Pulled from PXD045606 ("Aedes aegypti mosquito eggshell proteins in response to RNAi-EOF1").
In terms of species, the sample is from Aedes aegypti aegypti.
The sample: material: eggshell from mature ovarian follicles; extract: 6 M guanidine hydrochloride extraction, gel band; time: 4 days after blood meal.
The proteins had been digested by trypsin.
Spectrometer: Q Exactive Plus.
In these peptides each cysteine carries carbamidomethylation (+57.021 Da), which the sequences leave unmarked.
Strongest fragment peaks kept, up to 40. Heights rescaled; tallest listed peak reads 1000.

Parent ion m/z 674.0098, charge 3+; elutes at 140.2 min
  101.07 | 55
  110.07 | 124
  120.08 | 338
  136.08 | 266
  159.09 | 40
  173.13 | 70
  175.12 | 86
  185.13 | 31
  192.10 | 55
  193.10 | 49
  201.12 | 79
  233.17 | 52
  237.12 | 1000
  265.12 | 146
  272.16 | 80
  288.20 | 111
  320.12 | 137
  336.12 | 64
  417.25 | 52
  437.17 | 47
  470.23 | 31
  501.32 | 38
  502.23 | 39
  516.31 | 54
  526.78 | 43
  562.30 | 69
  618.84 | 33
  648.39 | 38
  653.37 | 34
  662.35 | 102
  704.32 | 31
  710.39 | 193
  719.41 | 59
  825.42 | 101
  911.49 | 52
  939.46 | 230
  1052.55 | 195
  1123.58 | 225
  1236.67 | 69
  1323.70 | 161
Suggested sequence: TYGDFISLALNDGHVELR
Assignment confidence: 99%
Other possibilities: none close
Formula: C90H138N24O29 | Precursor error: +0.7 ppm | Matched intensity: 89% | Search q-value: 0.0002 | Precursor neutral mass: 2019.008 Da
Matched peaks: 110.07 (imm H), 120.08 (imm F), 136.08 (imm Y), 173.13 (int. IS-CO), 175.12 (y1), 185.13 (int. LA), 201.12 (int. IS), 237.12 (a2), 265.12 (b2), 272.16 (int. SLA), 288.20 (y2), 320.12 (int. GDF), 336.12 (int. YGD), 417.25 (y3), 437.17 (b4), 470.23 (y8++), 516.31 (y4), 526.78 (y9++), 562.30 (y10++), 618.84 (y11++), 653.37 (y5), 662.35 (y12++), 710.39 (y6), 825.42 (y7), 939.46 (y8), 1052.55 (y9), 1123.58 (y10), 1236.67 (y11), 1323.70 (y12)